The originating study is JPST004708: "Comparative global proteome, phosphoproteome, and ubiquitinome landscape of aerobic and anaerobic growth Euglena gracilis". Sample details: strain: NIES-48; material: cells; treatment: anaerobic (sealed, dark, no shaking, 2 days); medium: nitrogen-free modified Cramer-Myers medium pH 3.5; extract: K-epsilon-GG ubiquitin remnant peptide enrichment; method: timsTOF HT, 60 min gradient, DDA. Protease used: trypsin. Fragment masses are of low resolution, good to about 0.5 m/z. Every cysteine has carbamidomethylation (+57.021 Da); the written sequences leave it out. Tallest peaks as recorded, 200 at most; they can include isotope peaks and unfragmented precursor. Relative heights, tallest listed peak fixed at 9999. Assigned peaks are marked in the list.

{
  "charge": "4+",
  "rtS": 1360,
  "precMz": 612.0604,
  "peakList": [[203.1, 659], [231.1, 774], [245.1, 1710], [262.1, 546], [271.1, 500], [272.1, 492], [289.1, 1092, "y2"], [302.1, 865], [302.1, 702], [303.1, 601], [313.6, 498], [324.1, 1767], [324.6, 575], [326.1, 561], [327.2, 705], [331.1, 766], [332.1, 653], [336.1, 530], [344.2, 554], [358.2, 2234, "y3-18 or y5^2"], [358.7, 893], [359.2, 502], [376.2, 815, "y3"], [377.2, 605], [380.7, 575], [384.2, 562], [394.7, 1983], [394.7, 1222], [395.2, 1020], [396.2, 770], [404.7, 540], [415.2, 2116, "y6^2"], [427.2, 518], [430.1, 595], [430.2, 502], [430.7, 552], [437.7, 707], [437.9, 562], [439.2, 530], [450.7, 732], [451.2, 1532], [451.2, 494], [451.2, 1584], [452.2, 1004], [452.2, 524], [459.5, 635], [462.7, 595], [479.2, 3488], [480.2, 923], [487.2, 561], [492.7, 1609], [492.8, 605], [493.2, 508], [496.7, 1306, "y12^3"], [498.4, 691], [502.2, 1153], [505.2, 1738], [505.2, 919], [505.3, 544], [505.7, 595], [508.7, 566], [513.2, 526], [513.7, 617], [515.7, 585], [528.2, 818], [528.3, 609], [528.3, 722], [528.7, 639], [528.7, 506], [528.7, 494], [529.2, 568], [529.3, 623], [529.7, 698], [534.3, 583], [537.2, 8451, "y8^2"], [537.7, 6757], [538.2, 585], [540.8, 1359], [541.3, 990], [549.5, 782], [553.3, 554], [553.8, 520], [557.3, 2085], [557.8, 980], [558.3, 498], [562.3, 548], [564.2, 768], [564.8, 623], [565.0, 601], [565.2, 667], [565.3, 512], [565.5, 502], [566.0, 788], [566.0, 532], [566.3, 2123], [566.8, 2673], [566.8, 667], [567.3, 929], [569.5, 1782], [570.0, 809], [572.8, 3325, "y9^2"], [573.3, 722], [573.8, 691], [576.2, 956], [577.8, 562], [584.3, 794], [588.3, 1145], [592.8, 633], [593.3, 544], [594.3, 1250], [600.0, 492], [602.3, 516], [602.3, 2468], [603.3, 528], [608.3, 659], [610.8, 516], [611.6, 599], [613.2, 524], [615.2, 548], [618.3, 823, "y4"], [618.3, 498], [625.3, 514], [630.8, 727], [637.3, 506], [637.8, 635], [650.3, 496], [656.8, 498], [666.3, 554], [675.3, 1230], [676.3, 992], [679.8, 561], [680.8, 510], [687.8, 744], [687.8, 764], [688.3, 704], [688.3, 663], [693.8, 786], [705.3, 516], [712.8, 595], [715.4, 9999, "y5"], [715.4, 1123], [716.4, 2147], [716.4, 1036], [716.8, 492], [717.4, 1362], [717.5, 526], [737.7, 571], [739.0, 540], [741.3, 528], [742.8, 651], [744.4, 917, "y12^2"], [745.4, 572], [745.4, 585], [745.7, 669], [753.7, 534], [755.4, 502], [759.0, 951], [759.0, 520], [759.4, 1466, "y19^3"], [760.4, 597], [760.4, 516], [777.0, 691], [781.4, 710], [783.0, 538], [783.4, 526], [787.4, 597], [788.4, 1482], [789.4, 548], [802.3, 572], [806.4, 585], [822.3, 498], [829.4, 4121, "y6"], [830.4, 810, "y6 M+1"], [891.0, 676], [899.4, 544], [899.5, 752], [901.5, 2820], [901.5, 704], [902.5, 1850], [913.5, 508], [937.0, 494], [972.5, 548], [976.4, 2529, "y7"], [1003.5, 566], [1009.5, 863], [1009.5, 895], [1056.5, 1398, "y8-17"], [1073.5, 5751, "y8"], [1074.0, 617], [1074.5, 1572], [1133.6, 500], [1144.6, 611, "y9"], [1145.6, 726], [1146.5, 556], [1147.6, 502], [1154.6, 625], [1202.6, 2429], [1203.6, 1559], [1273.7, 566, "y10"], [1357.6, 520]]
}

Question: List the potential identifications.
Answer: VAPEDHPVLLTEAPM[Oxidation]NPK[GG]SNR
How sure: secure

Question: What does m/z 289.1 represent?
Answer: The ion y2 accounts for m/z 289.1: the last 2 residues (NR), charge 1+.

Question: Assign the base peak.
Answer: m/z 715.4 is due to y5, that is, the last 5 residues (PKSNR), charge 1+.

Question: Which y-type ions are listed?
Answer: y2, y3, y4, y5, y6, y7, y8, y9, y10, y12 and y19.